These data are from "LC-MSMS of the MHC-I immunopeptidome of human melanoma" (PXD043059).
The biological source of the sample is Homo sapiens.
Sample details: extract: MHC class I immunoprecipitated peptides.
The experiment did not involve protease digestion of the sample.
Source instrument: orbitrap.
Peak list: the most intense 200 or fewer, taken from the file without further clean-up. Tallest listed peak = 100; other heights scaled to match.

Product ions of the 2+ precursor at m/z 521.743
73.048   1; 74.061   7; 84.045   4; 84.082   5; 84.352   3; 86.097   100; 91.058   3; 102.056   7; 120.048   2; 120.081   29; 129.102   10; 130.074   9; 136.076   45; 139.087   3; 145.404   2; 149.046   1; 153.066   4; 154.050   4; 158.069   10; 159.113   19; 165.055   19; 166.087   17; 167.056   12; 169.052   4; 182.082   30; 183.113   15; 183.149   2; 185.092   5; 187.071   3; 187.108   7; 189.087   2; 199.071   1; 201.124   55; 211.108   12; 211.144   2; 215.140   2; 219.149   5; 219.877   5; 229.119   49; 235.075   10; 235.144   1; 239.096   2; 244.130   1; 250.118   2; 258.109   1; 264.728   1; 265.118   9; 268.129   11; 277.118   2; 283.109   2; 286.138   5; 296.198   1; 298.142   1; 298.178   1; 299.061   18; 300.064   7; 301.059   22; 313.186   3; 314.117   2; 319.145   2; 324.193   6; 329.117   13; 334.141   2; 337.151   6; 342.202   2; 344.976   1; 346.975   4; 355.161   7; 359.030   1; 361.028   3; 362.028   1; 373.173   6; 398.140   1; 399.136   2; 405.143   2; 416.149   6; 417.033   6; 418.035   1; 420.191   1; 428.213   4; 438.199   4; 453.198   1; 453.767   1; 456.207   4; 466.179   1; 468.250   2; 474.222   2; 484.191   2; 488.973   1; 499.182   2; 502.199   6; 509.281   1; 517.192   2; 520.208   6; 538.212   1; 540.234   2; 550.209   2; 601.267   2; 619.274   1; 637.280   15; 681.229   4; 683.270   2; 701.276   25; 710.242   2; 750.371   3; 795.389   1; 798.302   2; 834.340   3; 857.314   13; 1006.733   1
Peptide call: EVLPSTSM[Oxidation]Y
Confidence: near certain, 99%
Modifications: oxidation on M8; Calculated mass: 1041.4689 Da; Matched intensity: 55%; Bond coverage: 6 of 8; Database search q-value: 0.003; Organism: Homo sapiens; Precursor neutral mass: 1041.471 Da
Ion assignments: 182.082 -> y1 | 329.117 -> y2 | 416.149 -> y3 | 517.192 -> y4 | 701.276 -> y6 | 229.119 -> b2 | 342.202 -> b3 | 265.118 -> y2-CH4SO | 398.140 -> y3-H2O | 453.198 -> y4-CH4SO | 499.182 -> y4-H2O | 637.280 -> y6-CH4SO | 683.270 -> y6-H2O | 750.371 -> y7-CH4SO | 211.108 -> b2-H2O | 324.193 -> b3-H2O | 102.056 -> a1 | 201.124 -> a2 | 183.149 -> internal LP-CO | 185.092 -> internal PS | 189.087 -> internal ST | 211.144 -> internal LP | 235.075 -> internal SM[Oxidation] | 268.129 -> internal PST-H2O | 286.138 -> internal PST | 298.178 -> internal LPS | 373.173 -> internal PSTS | 520.208 -> internal PSTSM[Oxidation] | 74.061 -> Imm-T | 84.045 -> Imm-E-H2O | 86.097 -> Imm-L/I | 136.076 -> Imm-Y